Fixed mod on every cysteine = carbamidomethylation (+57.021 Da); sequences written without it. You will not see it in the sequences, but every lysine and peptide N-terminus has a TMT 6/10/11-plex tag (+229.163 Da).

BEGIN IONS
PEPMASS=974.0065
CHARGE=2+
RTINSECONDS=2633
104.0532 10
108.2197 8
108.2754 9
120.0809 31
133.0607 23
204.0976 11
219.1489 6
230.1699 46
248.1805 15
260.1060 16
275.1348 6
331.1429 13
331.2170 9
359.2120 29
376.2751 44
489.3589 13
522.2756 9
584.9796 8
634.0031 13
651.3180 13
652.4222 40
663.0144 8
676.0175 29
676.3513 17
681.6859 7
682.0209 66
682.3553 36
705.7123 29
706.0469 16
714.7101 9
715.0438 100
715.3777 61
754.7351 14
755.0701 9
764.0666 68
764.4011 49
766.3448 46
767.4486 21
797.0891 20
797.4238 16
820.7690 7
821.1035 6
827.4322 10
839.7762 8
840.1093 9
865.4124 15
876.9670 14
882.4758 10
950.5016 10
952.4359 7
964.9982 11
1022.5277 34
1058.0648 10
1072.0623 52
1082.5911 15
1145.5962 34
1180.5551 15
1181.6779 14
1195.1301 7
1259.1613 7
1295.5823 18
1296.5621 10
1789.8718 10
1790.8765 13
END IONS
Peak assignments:
376.2751 y1
489.3589 y2
652.4222 y3
767.4486 y4
882.4758 y5
1082.5911 y7
359.2120 b1
522.2756 b2
651.3180 b3
766.3448 b4
865.4124 b5
952.4359 b6
1180.5551 b8
1295.5823 b9
331.2170 a1
964.9982 prec-18^2
230.1699 cleaved tag
What it could be:
  EYEDVSIDDYLK: high, 99%
Precursor mass error: +3.0 ppm
Share of listed intensity explained: 27%
Species: Oceanidesulfovibrio marinus
Stretches of unproven order: none

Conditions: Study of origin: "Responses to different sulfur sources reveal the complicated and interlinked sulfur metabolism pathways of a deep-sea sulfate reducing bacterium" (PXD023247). The analysed material came from Oceanidesulfovibrio marinus. Sample conditions: run type: fraction series; strain: CS1; material: cells. Digestion was done with trypsin. Precursors were fragmented using HCD; instrument: Q Exactive Plus.